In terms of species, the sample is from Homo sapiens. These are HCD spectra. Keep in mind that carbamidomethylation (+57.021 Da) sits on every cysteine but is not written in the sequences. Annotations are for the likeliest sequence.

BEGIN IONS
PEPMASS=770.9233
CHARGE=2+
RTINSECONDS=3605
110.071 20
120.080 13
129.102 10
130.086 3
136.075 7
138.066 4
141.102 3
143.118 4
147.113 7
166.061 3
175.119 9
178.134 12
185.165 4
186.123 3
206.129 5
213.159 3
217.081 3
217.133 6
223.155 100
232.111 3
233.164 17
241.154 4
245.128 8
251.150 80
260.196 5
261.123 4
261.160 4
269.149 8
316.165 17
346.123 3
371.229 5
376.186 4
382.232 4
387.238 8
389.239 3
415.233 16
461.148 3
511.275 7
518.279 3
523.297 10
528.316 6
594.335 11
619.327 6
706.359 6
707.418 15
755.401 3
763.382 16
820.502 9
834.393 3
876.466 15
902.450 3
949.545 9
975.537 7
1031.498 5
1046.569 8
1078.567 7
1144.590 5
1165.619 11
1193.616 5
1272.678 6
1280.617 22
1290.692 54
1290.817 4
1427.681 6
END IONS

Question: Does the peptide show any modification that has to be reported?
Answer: No modification to report.

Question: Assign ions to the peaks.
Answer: 147.113: y1, 260.196: y2, 389.239: y3, 518.279: y4, 619.327: y5, 706.359: y6, 763.382: y7, 876.466: y8, 975.537: y9, 1046.569: y10, 1290.692: y12, 251.150: b2, 129.102: y1-H2O, 130.086: y1-NH3, 371.229: y3-H2O, 1272.678: y12-H2O, 223.155: a2, 185.165: int. VI-CO, 213.159: int. VI, 217.133: int. PF-CO, 245.128: int. PF, 316.165: int. PFA, 415.233: int. PFAV, 528.316: int. PFAVI, 110.071: immonium H, 120.080: immonium F

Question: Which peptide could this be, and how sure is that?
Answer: HLPFAVIGSTEELK
Match probability: 99%